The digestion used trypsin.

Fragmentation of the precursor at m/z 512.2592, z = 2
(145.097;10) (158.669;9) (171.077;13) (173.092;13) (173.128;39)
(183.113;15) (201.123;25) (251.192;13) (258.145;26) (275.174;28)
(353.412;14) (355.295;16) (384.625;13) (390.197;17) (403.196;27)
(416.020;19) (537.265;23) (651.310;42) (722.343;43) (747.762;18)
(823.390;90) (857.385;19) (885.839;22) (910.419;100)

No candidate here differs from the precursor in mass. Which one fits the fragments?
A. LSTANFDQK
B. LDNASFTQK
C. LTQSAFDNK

Candidate A, LSTANFDQK.

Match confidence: 99%
Ion assignments: [(910.419, "y8"), (823.390, "y7"), (722.343, "y6"), (651.310, "y5"), (173.128, "a2"), (275.174, "y2"), (403.196, "y7-H2O^2"), (258.145, "y2-NH3"), (201.123, "b2"), (537.265, "y4"), (390.197, "y3"), (183.113, "b2-H2O"), (173.092, "int. TA"), (145.097, "int. TA-CO")]